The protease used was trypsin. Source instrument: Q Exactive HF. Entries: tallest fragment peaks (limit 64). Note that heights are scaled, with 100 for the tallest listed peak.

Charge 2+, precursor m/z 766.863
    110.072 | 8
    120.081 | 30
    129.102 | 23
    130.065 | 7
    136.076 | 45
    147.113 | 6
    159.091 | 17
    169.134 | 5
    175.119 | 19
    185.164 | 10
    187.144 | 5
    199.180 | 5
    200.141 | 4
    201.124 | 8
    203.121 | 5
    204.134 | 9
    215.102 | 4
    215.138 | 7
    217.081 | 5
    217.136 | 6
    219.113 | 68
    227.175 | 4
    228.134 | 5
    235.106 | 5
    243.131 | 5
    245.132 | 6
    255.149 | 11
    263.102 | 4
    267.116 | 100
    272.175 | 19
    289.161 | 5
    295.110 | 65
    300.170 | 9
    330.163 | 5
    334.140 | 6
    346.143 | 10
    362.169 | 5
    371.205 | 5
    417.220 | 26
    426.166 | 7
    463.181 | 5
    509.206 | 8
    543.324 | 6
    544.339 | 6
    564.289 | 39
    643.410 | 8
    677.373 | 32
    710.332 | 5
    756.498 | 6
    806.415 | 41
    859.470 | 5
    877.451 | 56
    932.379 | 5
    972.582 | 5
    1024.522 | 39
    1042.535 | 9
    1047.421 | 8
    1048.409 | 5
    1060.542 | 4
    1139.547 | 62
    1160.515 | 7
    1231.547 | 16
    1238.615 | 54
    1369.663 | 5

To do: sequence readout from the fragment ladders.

Given a precursor m/z of 766.863 and a charge of 2+, the neutral mass equals 1531.711 Da.

Reading from the C-terminal end, the y series starts at water plus a proton (19.018):
y1 175.119: +156.101 = R
y2 289.161: +114.042 = N
y 417.220: +128.059 = perhaps Q, or A + G (order unknown)
y 564.289: +147.069 = F
y 677.373: +113.084 = L/I
y 806.415: +129.042 = E
y 877.451: +71.036 = A
y 1024.522: +147.071 = F
y 1139.547: +115.025 = D
y 1238.615: +99.068 = V
y 1369.663: +131.048 = M
Gap between the last y ion and the whole peptide (MH+): 163.06 = Y

b series, reading in from the N-terminus, initial value a proton (1.007):
b2 295.110: +294.103 = perhaps F + M(+15.99), or M + Y (order unknown)
b4 509.206: +214.096 = perhaps D + V (order unknown)

These singly charged ions give only part of the sequence: YMVDFAELF<gap 128.059>NR. I and L are not distinguished.

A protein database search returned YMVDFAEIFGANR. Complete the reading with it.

128.059 Da is GA, whose residues add up to 128.059.
Its calculated mass is 1531.713 Da, and the precursor gives 1531.711.

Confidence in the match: high, 99%
Fragment annotation:
m/z 175.119: y_1
m/z 289.161: y_2
m/z 417.220: y_4
m/z 564.289: y_5
m/z 677.373: y_6
m/z 806.415: y_7
m/z 877.451: y_8
m/z 1024.522: y_9
m/z 1139.547: y_10
m/z 1238.615: y_11
m/z 1369.663: y_12
m/z 295.110: b_2
m/z 509.206: b_4
m/z 267.116: a_2
m/z 215.102: internal-VD
m/z 219.113: internal-FA
m/z 235.106: internal-DF-28
m/z 263.102: internal-DF
m/z 334.140: internal-DFA
m/z 346.143: internal-MVD
m/z 362.169: internal-VDF
m/z 463.181: internal-DFAE
m/z 120.081: immonium F
m/z 136.076: immonium Y